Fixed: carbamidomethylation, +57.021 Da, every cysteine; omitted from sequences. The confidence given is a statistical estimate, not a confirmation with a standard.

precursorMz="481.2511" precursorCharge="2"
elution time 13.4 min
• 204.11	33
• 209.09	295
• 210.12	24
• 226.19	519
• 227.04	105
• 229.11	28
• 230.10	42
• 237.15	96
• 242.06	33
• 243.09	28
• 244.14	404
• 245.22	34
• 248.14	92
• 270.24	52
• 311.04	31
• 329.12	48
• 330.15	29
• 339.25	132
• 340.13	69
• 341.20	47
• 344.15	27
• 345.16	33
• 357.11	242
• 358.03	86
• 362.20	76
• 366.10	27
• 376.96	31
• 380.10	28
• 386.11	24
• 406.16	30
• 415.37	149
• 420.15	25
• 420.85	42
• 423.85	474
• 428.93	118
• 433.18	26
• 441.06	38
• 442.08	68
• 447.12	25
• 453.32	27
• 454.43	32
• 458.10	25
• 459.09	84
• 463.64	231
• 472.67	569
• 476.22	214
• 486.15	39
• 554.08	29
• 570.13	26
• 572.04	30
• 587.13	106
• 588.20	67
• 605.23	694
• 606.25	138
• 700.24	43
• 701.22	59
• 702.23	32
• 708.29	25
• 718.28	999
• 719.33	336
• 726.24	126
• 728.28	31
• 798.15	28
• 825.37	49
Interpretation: DKIENNTK (very high, 99%)
Modifications: none | Calculated monoisotopic mass: 960.4876 Da | Precursor error: +0.0 ppm | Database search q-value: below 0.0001 | Source protein: Alkaline phosphatase synthesis transcriptional regulatory protein PhoP (phoP, P13792) | Residues: 211-218 | Neutral mass: 960.488 Da | Residues whose order the peaks leave open: T7-K8
Fragment matches: y(2) = 248.14; y(3) = 362.20; y(4) = 476.22; y(5) = 605.23; y(6) = 718.28; y(7) 2+ = 423.85; b(2) = 244.14; b(3) = 357.11; b(4) = 486.15; y(3)-H2O = 344.15; y(3)-NH3 = 345.16; y(6)-H2O = 700.24; b(2)-H2O = 226.19; b(3)-H2O = 339.25; a(3) = 329.12; b(3) M+1 = 358.03; y(5) M+1 = 606.25; y(6) M+1 = 719.33

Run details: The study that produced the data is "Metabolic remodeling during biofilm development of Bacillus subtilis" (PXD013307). The sample derives from Bacillus subtilis subsp. subtilis NCIB 3610 = ATCC 6051 = DSM 10. Recorded for this sample: strain: NCIB 3610; material: pellicle biofilm cells; time: 32 h. Enzymatic digestion was performed using trypsin. Fragmentation was done with HCD. Fragments were measured at unit resolution, so match them within 0.5 m/z.